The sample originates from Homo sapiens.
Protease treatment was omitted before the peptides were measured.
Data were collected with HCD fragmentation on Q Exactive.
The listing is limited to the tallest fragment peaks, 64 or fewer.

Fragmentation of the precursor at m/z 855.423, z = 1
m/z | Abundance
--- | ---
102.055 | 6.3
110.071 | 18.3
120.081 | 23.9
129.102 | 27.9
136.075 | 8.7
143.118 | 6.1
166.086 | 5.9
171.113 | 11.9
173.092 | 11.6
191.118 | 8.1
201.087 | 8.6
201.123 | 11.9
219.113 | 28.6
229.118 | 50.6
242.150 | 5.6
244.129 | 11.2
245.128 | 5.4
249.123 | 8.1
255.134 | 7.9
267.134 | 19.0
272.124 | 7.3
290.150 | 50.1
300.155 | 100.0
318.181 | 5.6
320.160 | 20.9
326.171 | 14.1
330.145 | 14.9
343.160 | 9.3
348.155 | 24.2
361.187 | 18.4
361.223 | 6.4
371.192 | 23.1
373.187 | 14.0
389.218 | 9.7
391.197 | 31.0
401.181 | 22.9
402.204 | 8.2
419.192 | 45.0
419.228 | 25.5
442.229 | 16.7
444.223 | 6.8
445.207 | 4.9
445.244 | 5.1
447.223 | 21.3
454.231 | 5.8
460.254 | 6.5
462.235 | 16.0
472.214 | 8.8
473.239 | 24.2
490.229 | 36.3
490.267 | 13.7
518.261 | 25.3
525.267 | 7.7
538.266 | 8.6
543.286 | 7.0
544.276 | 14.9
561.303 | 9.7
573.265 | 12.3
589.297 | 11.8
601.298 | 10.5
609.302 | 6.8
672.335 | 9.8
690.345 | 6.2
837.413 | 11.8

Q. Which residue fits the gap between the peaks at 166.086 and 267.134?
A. Measured gap 101.048 versus residue mass 101.048: a match to threonine (T).

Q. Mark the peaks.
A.
166.086: y1
267.134: y2
229.118: b2
300.155: b3
447.223: b4
518.261: b5
589.297: b6
690.345: b7
249.123: y2-H2O
320.160: y3-H2O
391.197: y4-H2O
538.266: y5-H2O
609.302: y6-H2O
672.335: b7-H2O
201.123: a2
419.228: a4
490.267: a5
561.303: a6
837.413: precursor-H2O
244.129: int AAT
290.150: int AFA
330.145: int EAF-H2O
348.155: int EAF
361.187: int AFAA
419.192: int EAFA
102.055: imm(E)
120.081: imm(F)

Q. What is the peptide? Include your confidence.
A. VEAFAATF
Confidence in the match: 99%
Runners-up: n/a

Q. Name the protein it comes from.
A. 18S rRNA aminocarboxypropyltransferase (TSR3, Q9UJK0), residues 165 to 172.

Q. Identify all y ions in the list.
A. y1 and y2.

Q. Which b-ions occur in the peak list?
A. b2, b3, b4, b5, b6 and b7.

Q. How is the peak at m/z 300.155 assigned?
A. m/z 300.155, ion b3, the first 3 residues (VEA), charge 1+.